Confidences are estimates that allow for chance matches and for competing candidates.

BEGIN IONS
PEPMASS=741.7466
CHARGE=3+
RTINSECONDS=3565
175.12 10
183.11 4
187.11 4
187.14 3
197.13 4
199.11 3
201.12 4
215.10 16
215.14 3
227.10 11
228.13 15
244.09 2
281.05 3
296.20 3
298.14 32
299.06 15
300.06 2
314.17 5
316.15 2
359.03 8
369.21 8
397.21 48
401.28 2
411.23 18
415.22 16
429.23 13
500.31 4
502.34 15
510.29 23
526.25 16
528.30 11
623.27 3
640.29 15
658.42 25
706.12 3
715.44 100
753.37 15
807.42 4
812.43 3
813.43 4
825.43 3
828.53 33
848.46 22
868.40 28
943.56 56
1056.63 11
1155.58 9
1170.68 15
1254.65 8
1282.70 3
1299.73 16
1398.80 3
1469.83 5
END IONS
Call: VDVTIPEAVENIDIGGVTLLR
Match probability: 0.99
Alternative assignments: none
Mods: none; Chemical formula: C98H167N25O33; Share of listed intensity explained: 84%; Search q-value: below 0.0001; Source protein: Bifunctional purine biosynthesis protein ATIC (NEZAVI_LOCUS11841, A0A9P0MQ80); Location: 117-137; Protein's organism: Nezara viridula; Neutral mass: 2222.218 Da; Order not fixed by the main ion series: V1-D2, P6-E7, G16-V17
Matched peaks: y1+ = 175.12, int VT-H2O = 183.11, a2+ = 187.11, int TI-CO = 187.14, int TI-H2O = 197.13, int PE-CO = 199.11, int VT = 201.12, b2+ = 215.10, int TI = 215.14, int PE = 227.10, int NI = 228.13, int EN = 244.09, int PEA = 298.14, b3+ = 314.17, b4-H2O+ = 397.21, y3+ = 401.28, int IPEA = 411.23, b4+ = 415.22, int DVTI = 429.23, a5+ = 500.31, y4+ = 502.34, b5-H2O+ = 510.29, int PEAVE = 526.25, b5+ = 528.30, int PEAVEN = 640.29, y6+ = 658.42, y7+ = 715.44, b8-H2O+ = 807.42, b8+ = 825.43, y8+ = 828.53, y16++ = 848.46, y9+ = 943.56, y10+ = 1056.63, y11+ = 1170.68, y12-NH3+ = 1282.70, y12+ = 1299.73, y13+ = 1398.80, y14+ = 1469.83

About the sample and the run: Sample from Nezara viridula. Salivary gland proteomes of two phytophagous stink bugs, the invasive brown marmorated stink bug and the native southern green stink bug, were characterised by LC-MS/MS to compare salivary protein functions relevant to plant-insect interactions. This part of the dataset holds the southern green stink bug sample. Experimental condition: material: salivary glands; sex and stage: mature female; extract: soluble protein extract, trypsin digest. The sample was digested using trypsin. Data acquired on Q Exactive Plus.